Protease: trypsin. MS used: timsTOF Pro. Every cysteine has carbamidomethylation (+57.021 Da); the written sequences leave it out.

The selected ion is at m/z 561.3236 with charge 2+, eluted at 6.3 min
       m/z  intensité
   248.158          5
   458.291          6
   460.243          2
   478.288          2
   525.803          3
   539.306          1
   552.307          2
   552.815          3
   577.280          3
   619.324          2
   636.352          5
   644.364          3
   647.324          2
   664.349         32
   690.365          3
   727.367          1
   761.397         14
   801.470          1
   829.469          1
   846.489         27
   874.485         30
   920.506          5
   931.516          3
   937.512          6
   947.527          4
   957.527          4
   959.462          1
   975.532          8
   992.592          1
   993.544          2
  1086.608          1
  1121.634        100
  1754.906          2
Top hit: ALHRGEPITK
Confidence: 0.99
Elemental formula: C49H84N16O14; Theoretical neutral mass: 1120.6353 Da; Bonds covered: 7 of 9; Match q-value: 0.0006; Organism: Caulobacter vibrioides; Measured neutral mass: 1120.633 Da
Peak identities: y2 (248.16), y4 (458.29), b4 (478.29), y9++ (525.80), precursor-H2O++ (552.31), precursor-NH3++ (552.82), a6 (636.35), y6 (644.36), b6-NH3 (647.32), b6 (664.35), b7 (761.40), a8 (846.49), b8 (874.49), y8-NH3 (920.51), y8 (937.51), b9-H2O (957.53), b9 (975.53), precursor (1121.63)